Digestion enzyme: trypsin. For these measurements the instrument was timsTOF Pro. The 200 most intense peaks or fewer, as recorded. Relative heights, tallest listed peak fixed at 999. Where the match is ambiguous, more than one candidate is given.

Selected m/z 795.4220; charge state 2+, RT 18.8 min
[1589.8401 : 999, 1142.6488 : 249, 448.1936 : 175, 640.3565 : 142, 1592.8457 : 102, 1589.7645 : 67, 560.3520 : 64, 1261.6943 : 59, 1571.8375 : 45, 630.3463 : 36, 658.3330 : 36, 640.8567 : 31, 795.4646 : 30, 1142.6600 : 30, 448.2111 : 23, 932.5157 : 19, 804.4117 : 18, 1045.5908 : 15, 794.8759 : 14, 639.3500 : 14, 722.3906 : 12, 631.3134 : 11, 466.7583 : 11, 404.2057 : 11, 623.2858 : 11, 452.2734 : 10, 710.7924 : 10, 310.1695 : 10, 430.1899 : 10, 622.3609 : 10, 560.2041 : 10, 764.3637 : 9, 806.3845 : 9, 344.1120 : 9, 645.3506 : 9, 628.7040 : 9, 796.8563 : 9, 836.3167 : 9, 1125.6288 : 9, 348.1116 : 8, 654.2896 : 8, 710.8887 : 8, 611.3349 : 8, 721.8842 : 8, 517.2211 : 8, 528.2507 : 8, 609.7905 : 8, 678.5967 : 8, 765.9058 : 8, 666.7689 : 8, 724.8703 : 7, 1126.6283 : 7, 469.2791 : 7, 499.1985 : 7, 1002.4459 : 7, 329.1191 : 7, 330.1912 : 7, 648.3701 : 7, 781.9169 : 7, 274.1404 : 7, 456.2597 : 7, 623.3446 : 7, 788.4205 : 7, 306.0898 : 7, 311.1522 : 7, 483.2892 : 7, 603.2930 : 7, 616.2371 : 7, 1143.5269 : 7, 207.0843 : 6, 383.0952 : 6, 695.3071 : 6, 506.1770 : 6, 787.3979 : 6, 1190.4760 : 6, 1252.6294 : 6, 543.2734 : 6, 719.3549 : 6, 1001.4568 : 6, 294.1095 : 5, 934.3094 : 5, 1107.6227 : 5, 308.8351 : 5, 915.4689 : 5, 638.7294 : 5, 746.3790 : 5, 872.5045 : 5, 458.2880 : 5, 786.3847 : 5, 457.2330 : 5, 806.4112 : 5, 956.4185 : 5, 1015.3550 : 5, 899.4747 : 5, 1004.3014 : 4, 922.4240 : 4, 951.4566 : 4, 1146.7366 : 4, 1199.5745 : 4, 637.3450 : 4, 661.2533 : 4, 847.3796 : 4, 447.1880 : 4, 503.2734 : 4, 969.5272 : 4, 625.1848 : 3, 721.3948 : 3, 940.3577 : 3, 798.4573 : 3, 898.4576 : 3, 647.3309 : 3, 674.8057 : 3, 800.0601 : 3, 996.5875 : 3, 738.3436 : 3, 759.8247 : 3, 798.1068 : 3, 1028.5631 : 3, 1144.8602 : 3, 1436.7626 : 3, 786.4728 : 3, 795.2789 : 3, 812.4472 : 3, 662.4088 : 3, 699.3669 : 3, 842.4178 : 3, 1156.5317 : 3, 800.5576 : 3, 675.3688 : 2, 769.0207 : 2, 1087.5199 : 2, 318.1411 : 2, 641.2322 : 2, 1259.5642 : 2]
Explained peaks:
mz,ion
1589.84,parent
1142.65,y10
448.19,b3
640.36,y11 2+
560.35,y5
1261.69,y11-H2O
658.33,b5
640.86,y11 2+ isotope
932.52,y8
804.41,y7
1045.59,y9
722.39,y12 2+ isotope
466.76,y8 2+
430.19,b3-H2O
1125.63,y10-NH3
721.88,y12 2+
1126.63,y10-NH3 isotope
787.40,y7-NH3
915.47,b7
898.46,b7-NH3
1028.56,y9-NH3
699.37,b12-H2O 2+
1156.53,b10-H2O
675.37,y6
1087.52,b9
Rank 1: FYHPLKEDGSLKR [secure]
Modified residues: none; Explained intensity: 67%; Cleavages seen: 9 of 12; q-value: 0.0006; Source protein: LOW QUALITY PROTEIN: complement C3 (LOC106586139, A0A1S3PMF1); Neutral mass: 1588.829 Da; Order not shown by the fragments: S10-R13